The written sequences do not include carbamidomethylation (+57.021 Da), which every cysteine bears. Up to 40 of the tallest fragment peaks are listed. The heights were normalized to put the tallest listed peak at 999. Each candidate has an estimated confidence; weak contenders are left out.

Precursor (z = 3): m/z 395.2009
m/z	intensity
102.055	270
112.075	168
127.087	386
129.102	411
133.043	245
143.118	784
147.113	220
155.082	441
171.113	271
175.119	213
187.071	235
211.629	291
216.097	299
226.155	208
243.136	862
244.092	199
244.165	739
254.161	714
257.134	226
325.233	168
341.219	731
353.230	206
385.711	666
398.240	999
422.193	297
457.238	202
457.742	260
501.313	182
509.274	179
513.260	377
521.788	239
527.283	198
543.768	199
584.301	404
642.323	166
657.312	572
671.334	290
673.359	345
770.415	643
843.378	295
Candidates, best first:
1. PRVCSGEGPPK (0.99)
Calculated monoisotopic mass: 1182.5815 Da | Precursor error: -0.6 ppm | Explained intensity: 64% | Backbone bonds with an ion: 10 of 10
Labelled peaks: 398.240 -> y4, 244.165 -> y2, 341.219 -> y3, 254.161 -> b2, 657.312 -> b6, 155.082 -> internal GP, 129.102 -> y1-H2O, 584.301 -> y6, 127.087 -> internal GP-CO, 513.260 -> b4, 422.193 -> b8++, 843.378 -> b8, 671.334 -> y7, 171.113 -> y3++, 102.055 -> Imm-E, 133.043 -> Imm-C(cam), 187.071 -> internal GE, 257.134 -> b4++, 147.113 -> y1, 226.155 -> y2-H2O, 353.230 -> b3, 244.092 -> internal GEG, 543.768 -> y10++, 527.283 -> y5, 509.274 -> y5-H2O, 325.233 -> a3

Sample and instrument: Conditions of this sample: run type: standard. Method used for fragmentation: HCD. These are synthetic peptides, not a digest.